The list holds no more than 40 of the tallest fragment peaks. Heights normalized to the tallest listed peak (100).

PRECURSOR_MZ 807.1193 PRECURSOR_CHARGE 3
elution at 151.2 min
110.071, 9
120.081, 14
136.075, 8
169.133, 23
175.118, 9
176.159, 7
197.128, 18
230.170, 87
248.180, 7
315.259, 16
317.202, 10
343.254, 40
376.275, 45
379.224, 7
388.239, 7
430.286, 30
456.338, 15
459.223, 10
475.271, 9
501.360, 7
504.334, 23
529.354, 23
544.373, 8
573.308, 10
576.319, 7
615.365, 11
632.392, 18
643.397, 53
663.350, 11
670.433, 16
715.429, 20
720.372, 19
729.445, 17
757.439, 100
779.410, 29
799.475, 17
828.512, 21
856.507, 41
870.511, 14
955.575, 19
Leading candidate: [+229.1629]-ISVNNVVPVFDNLM[+15.9949]QQK[+229.1629] [0.99]
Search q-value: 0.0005
Neutral mass: 2418.336 Da
Residues whose order the peaks leave open: P8-M14
Assigned peaks: b5 at 757.439; cleaved tag at 230.170; b4 at 643.397; y1 at 376.275; b6 at 856.507; b1 at 343.254; b2 at 430.286; b3 at 529.354; y2 at 504.334; internal-VP-CO at 169.133; a6 at 828.512; y4-CH4SO at 715.429; b7 at 955.575; y3 at 632.392; internal-VP at 197.128; a5 at 729.445; a1 at 315.259; immonium F at 120.081; y3-NH3 at 615.365; internal-PVFD at 459.223; a3 at 501.360

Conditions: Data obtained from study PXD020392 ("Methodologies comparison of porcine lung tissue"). The sample was taken from Sus scrofa domesticus. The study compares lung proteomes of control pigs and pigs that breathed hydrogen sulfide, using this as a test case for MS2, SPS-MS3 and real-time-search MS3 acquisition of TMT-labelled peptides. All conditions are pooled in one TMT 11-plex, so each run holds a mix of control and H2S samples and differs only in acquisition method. Sample details: material: lung tissue; tmt mix: control and hydrogen sulfide inhalation lung samples; fraction: fraction 4. The proteins had been digested by trypsin. How were the spectra acquired? On Orbitrap Fusion Lumos, using HCD.